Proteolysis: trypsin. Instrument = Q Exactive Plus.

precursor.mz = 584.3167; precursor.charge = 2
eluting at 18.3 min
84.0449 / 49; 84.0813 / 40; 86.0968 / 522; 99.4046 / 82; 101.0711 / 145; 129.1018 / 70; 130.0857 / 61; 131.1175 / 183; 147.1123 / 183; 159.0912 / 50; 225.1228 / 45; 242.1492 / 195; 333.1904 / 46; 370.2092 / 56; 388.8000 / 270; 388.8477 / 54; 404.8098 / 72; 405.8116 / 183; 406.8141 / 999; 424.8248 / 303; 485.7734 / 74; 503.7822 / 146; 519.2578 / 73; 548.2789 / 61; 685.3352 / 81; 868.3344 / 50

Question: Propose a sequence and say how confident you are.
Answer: LQQLHNTWK, probability 0.99

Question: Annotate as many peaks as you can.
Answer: {"84.0449": "imm. Q-NH3", "84.0813": "imm. K-NH3", "86.0968": "imm. L/I", "101.0711": "imm. Q", "129.1018": "y1-H2O", "130.0857": "y1-NH3", "147.1123": "y1", "159.0912": "imm. W", "225.1228": "b2-NH3", "242.1492": "b2", "333.1904": "y2", "370.2092": "b3", "519.2578": "y8-NH3++", "548.2789": "y4", "685.3352": "y5"}

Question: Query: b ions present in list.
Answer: b2 and b3.

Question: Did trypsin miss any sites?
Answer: No missed sites.

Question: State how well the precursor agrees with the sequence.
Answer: theoretical_mz=584.3171; error=-0.7 ppm.

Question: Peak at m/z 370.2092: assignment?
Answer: m/z 370.2092 is identified as b3, representing the first 3 residues (LQQ), charge 1+.